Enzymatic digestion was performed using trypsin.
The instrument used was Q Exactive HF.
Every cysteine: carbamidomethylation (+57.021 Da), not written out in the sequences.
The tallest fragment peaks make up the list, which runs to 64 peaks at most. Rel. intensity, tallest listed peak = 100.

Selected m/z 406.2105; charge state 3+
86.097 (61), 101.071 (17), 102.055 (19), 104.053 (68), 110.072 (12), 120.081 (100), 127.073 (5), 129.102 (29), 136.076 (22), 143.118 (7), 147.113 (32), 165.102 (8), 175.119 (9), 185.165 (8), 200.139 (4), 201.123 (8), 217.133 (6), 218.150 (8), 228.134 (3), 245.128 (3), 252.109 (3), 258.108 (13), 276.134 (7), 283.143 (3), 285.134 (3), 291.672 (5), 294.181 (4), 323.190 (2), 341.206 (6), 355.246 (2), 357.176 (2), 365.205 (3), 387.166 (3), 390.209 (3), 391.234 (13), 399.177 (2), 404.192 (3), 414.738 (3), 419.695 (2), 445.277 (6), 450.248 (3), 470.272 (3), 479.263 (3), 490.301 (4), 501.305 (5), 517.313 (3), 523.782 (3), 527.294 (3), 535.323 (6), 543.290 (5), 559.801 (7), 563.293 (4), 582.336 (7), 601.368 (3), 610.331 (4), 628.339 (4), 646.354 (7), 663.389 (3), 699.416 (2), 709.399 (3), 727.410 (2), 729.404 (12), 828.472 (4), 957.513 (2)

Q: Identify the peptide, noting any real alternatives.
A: MGAEVFHNLAK [very high, 99%]

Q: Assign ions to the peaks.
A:
y1 147.113
y2 218.150
y4 445.277
y5 582.336
y5^2 291.672
y6 729.404
y6^2 365.205
y7 828.472
y7^2 414.738
y8 957.513
y8^2 479.263
y10^2 543.290
y1-18 129.102
y2-18 200.139
y2-17 201.123
internal NL 228.134
internal HN 252.109
internal GAE 258.108
internal FH 285.134
internal GAEV 357.176
internal FHN 399.177
Imm-L/I 86.097
Imm-E 102.055
Imm-M 104.053
Imm-H 110.072
Imm-F 120.081

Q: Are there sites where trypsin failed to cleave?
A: No missed cleavages.